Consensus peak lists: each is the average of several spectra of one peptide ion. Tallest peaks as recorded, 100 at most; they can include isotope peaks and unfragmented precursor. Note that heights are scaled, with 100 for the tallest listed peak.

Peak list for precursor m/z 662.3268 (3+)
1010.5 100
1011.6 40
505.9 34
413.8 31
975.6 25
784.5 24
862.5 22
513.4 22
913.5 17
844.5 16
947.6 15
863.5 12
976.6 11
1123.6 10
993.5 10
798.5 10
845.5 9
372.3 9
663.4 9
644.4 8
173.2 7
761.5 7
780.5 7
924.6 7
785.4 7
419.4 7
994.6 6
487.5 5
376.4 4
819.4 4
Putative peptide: RVGEAM(ox)TTLPENFNPHR
P(correct): 0.90
Alternative assignments: none found
Modifications: oxidation on M6; Intensity explained: 80%
Peaks accounted for:
784.5 → y_6
913.5 → y_7
1010.5 → y_8
505.9 → y_8(2+)
1123.6 → y_9
513.4 → b_5
761.5 → b_7
862.5 → b_8
975.6 → b_9
993.5 → y_8-17
372.3 → b_7-18(2+)
844.5 → b_8-18
947.6 → a_9
785.4 → y_6 M+1
845.5 → b_8-18 M+1
863.5 → b_8 M+1
976.6 → b_9 M+1
994.6 → y_8-17 M+1
1011.6 → y_8 M+1

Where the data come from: Biological source: Zea mays. Note that fragmentation was by HCD. Fragment m/z values are accurate only to about 0.5.